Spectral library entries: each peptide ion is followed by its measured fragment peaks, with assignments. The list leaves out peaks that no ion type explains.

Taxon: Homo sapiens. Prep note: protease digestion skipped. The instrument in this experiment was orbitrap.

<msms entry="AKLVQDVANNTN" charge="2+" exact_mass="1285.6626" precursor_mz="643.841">
<masses>101.072 133.061 200.140 216.099 217.082 229.094 234.109 295.216 313.223 330.141 331.124 412.293 516.204 540.356 754.449 825.476 939.530 1053.564</masses>
<heights>8 100 68 43 16 12 57 15 16 43 13 16 23 10 29 28 29 30</heights>
<annotation>"immonium Q" "y_1" "b_2" "y_2-18" "y_2-17" "NN internal" "y_2" "b_3-18" "b_3" "y_3-18" "y_3-17" "b_4" "y_5-17" "b_5" "b_7" "b_8" "b_9" "b_10"</annotation>
</msms>
Confidence in the match: 0.99

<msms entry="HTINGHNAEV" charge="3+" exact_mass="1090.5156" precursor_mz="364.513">
<masses>84.045 86.097 87.056 102.056 110.072 118.087 158.093 186.087 211.119 229.119 239.115 252.107 285.135 309.133 352.199 466.241 478.725 495.270 505.251 523.263 642.306 660.319 756.355 774.364 827.387 845.404</masses>
<heights>33 3 13 26 100 69 3 5 5 4 20 2 3 2 2 2 2 6 6 41 16 33 30 58 10 18</heights>
<annotation>"immonium E-18" "immonium L/I" "immonium N" "immonium E" "immonium H" "y_1" "NA-28 internal" "NA internal" "a_2" "y_2-18" "b_2" "HN internal" "y_5^2+" "NGH internal" "b_3" "b_4" "b_9-18^2+" "a_5" "b_5-18" "b_5" "b_6-18" "b_6" "b_7-18" "b_7" "b_8-18" "b_8"</annotation>
</msms>
Confidence in the match: 0.99

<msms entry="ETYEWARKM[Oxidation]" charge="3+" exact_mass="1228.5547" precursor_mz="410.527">
<masses>102.056 136.076 166.053 203.103 213.088 237.123 247.109 261.147 265.117 293.113 418.708 450.249 457.286 521.288 643.369 707.366 772.412 836.412 999.471 1229.564</masses>
<heights>10 100 3 2 8 8 1 2 16 9 5 2 4 14 12 32 3 6 12 19</heights>
<annotation>"a_1" "immonium Y" "y_1" "a_2" "b_2-18" "TY-28 internal" "TY-18 internal" "y_4^2+" "TY internal" "YE internal" "y_6^2+" "y_3" "y_4-64" "y_4" "y_5-64" "y_5" "y_6-64" "y_6" "y_7" "parent"</annotation>
</msms>
Confidence in the match: 0.99

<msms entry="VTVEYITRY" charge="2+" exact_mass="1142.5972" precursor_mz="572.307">
<masses>84.043 86.097 102.056 136.076 173.129 182.082 183.113 197.129 201.124 215.139 229.119 282.182 330.167 338.182 439.232 552.315 715.379 826.410 844.422 943.489</masses>
<heights>23 93 22 89 60 17 39 13 89 25 26 17 5 5 16 42 94 8 100 83</heights>
<annotation>"immonium E-18" "immonium L/I" "immonium E" "immonium Y" "a_2" "y_1" "b_2-18" "IT-18 internal" "b_2" "IT internal" "VE internal" "b_3-18" "TVE internal" "y_2" "y_3" "y_4" "y_5" "y_6-18" "y_6" "y_7"</annotation>
</msms>
Confidence in the match: 0.99